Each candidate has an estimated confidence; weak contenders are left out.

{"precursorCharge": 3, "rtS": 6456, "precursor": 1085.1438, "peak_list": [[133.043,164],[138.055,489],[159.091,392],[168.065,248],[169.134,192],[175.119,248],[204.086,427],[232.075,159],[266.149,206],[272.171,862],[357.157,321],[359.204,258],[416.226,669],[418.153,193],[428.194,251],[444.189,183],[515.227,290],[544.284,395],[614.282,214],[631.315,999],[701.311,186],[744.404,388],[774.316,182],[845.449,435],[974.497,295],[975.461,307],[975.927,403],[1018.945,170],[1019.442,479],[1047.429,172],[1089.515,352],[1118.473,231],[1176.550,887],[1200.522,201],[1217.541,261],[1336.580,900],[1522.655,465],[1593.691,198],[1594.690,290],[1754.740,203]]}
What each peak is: y1 (175.12); y2 (272.17); y3 (359.20); y4 (416.23); y5 (544.28); y6 (631.32); y7 (744.40); y8 (845.45); y9 (974.50); y10 (1089.52); y11 (1176.55); y12 (1336.58); y13 (1522.66); y14 (1593.69); y18^2+ (1018.95); b7 (774.32); b9 (1047.43); b10 (1118.47); b11 (1217.54); b11-NH3 (1200.52); a9 (1019.44); int C[Carbamidomethyl]A (232.08); int PVC[Carbamidomethyl] (357.16); int C[Carbamidomethyl]AW (418.15); int PVC[Carbamidomethyl]A (428.19); int SPVC[Carbamidomethyl] (444.19); imm C(cam) (133.04); imm W (159.09); y14 isotope (1594.69)
Candidate: GVNSC[Carbamidomethyl]QQC[Carbamidomethyl]LAVSPVC[Carbamidomethyl]AWC[Carbamidomethyl]SDETLSQGSPR
Confidence: firm, 99%
Modified residues: carbamidomethylation on C5, carbamidomethylation on C8, carbamidomethylation on C15 and carbamidomethylation on C18
Theoretical neutral mass: 3252.4057 Da
Error: +1.2 ppm
Matched intensity: 78%
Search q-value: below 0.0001
Taxon: Mus musculus

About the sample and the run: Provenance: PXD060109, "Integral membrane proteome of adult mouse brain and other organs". The sample was prepared from Mus musculus. Sample details: genotype: wild type; material: lung; extract: integral membrane fraction (carbonate-extracted); time: adult. The sample was digested using trypsin.